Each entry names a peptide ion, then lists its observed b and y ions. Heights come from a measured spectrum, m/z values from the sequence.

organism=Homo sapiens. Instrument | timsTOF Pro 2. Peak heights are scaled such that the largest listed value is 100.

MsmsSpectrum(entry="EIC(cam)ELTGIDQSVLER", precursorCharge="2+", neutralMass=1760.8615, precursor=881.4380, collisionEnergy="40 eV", peak_mz=[243.134, 403.165, 417.246, 516.314, 532.207, 603.346, 645.291, 731.405, 746.339, 803.360, 846.432, 916.444, 959.516, 1016.537, 1031.471, 1117.585, 1159.530, 1230.669, 1345.630, 1359.711], intensity=[50, 59, 64, 73, 67, 34, 54, 64, 34, 82, 100, 41, 32, 31, 66, 57, 39, 13, 57, 45], ann=["b2", "b3", "y3", "y4", "b4", "y5", "b5", "y6", "b6", "b7", "y7", "b8", "y8", "y9", "b9", "y10", "b10", "y11", "b12", "y12"])

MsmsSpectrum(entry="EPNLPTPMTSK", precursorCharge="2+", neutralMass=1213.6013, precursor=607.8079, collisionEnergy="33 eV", peak_mz=[234.145, 341.146, 454.230, 563.286, 664.333, 761.386, 874.470, 988.513, 1085.566], intensity=[41, 44, 41, 19, 15, 100, 35, 18, 23], ann=["y2", "b3", "b4", "y5", "y6", "y7", "y8", "y9", "y10"])

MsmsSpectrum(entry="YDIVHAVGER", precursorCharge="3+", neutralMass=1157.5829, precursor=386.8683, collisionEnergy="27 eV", peak_mz=[334.677, 361.183, 384.212, 460.251, 531.289, 668.347, 767.416], intensity=[50, 36, 45, 100, 77, 40, 35], ann=["y6^2", "y3", "y7^2", "y4", "y5", "y6", "y7"])

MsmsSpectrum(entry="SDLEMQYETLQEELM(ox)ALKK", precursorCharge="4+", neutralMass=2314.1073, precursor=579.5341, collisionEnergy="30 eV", peak_mz=[445.193, 459.329, 553.300, 576.233, 606.364, 660.366, 704.292, 719.448, 724.887, 806.419, 848.491, 867.355, 977.534, 1000.489, 1105.592, 1218.676], intensity=[45, 70, 77, 31, 34, 100, 15, 32, 73, 12, 51, 33, 14, 52, 13, 43], ann=["b4", "y4", "y9^2", "b5", "y5", "y11^2", "b6", "y6", "y12^2", "y13^2", "y7", "b7", "y8", "y16^2", "y9", "y10"])

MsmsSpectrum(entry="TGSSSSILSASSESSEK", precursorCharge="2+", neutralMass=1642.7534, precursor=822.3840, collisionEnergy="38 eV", peak_mz=[363.187, 450.219, 507.205, 620.289, 666.294, 733.373, 753.326, 820.405, 824.363, 891.442, 911.395, 978.474, 1024.479, 1137.563, 1194.548, 1224.595], intensity=[47, 72, 39, 34, 38, 68, 41, 31, 100, 42, 74, 45, 84, 41, 46, 31], ann=["y3", "y4", "b6", "b7", "y6", "b8", "y7", "b9", "y8", "b10", "y9", "b11", "y10", "y11", "b13", "y12"])

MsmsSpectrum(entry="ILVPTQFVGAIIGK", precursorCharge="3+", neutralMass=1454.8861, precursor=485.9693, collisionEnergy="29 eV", peak_mz=[204.134, 227.175, 317.218, 326.244, 430.302, 501.340, 524.344, 558.361, 652.403, 657.429, 799.471, 804.498, 932.556, 1130.657], intensity=[99, 100, 97, 73, 87, 47, 95, 92, 40, 67, 49, 97, 47, 65], ann=["y2", "b2", "y3", "b3", "y4", "y5", "b5", "y6", "b6", "y7", "b7", "y8", "y9", "y11"])

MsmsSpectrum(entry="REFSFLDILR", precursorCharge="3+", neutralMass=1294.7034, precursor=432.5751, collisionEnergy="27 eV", peak_mz=[288.203, 516.314, 520.251, 667.320, 776.466], intensity=[90, 100, 91, 70, 94], ann=["y2", "y4", "b4", "b5", "y6"])

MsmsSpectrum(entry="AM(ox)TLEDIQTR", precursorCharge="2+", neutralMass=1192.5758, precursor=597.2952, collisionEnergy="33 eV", peak_mz=[219.080, 276.167, 320.127, 404.225, 433.212, 517.309, 632.336, 761.379, 874.463, 918.424, 975.511], intensity=[76, 80, 72, 42, 65, 67, 63, 100, 64, 33, 42], ann=["b2", "y2", "b3", "y3", "b4", "y4", "y5", "y6", "y7", "b8", "y8"])

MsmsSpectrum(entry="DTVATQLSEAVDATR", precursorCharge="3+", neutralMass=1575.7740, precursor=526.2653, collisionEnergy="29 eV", peak_mz=[347.204, 387.187, 462.231, 488.235, 561.299, 595.804, 616.294, 631.323, 632.336, 729.378, 731.381, 761.379, 816.410, 848.411, 961.495, 1016.490], intensity=[43, 37, 40, 39, 40, 33, 36, 24, 100, 36, 29, 33, 23, 61, 20, 21], ann=["y3", "b4", "y4", "b5", "y5", "y11^2", "b6", "y12^2", "y6", "b7", "y14^2", "y7", "b8", "y8", "y9", "b10"])

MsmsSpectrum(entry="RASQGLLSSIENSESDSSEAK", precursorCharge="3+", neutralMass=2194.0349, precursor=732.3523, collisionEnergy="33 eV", peak_mz=[307.174, 363.716, 407.233, 434.225, 450.749, 500.258, 507.291, 521.257, 527.220, 571.812, 591.741, 613.342, 636.284, 648.284, 672.349, 723.316, 726.426, 735.316, 780.387, 813.458, 852.358, 881.416, 900.490, 939.390, 1013.574, 1053.433, 1142.616, 1182.476, 1469.624], intensity=[44, 38, 58, 31, 51, 40, 43, 28, 39, 42, 53, 55, 40, 33, 100, 52, 38, 33, 46, 22, 36, 44, 33, 37, 28, 25, 21, 22, 11], ann=["b6^2", "b7^2", "b8^2", "y4", "b9^2", "b5", "b10^2", "y5", "y10^2", "b11^2", "y11^2", "b6", "y6", "y12^2", "b13^2", "y7", "b7", "y14^2", "b15^2", "b8", "y8", "b17^2", "b9", "y9", "b10", "y10", "b11", "y11", "y14"])

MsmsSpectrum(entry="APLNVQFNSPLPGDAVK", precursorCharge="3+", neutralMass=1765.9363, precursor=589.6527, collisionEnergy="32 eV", peak_mz=[396.224, 495.293, 586.320, 623.351, 699.404, 770.420, 796.456, 883.488, 884.462, 997.531], intensity=[100, 38, 39, 88, 75, 36, 67, 45, 49, 56], ann=["b4", "b5", "y6", "b6", "y7", "b7", "y8", "y9", "b8", "y10"])

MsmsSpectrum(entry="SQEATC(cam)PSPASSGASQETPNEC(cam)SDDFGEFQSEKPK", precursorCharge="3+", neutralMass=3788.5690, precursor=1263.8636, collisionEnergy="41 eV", peak_mz=[216.098, 372.261, 416.178, 677.256, 1007.428, 1265.537, 1311.622], intensity=[58, 27, 100, 42, 38, 52, 27], ann=["b2", "y3", "b4", "b6", "y17^2", "y22^2", "y11"])